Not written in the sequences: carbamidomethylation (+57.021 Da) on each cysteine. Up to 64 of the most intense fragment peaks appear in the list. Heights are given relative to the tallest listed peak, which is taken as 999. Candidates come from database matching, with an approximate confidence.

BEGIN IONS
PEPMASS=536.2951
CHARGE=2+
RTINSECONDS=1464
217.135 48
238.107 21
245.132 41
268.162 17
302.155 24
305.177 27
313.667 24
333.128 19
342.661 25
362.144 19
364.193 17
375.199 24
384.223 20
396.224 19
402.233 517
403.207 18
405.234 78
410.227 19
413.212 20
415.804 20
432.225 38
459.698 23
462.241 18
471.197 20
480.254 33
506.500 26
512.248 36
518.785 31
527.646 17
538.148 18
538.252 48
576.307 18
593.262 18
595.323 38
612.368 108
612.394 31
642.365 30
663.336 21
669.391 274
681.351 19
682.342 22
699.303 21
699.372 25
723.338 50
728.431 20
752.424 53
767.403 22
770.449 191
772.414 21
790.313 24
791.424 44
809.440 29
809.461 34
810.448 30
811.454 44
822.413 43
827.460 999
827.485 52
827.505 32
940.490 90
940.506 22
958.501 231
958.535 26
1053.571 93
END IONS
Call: IMGTGPIPASK
Chance of being right: 0.99
Modifications: none | Chemical formula: C47H82N12O14S | Matched intensity: 68% | Protein match: Acetyl-CoA acetyltransferase (CCNA_00544, A0A0H3C5Q0)
Ion assignments: {"y3": 305.177, "y4": 402.233, "y6": 612.368, "y7": 669.391, "y8": 770.449, "y9": 827.460, "y10": 958.501, "b2": 245.132, "b3": 302.155, "b4": 403.207, "b8": 767.403, "y4-H2O": 384.223, "y8-H2O": 752.424, "y9-H2O": 809.461, "y9-H2O 2+": 405.234, "y10-H2O": 940.490, "a2": 217.135, "int GPI": 268.162}

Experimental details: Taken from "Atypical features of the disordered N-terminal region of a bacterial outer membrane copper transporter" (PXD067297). The sample analysed here came from Caulobacter vibrioides NA1000. Sample conditions: strain: NA1000; medium: PYE. Digestion of the proteins employed trypsin. Run on timsTOF Pro.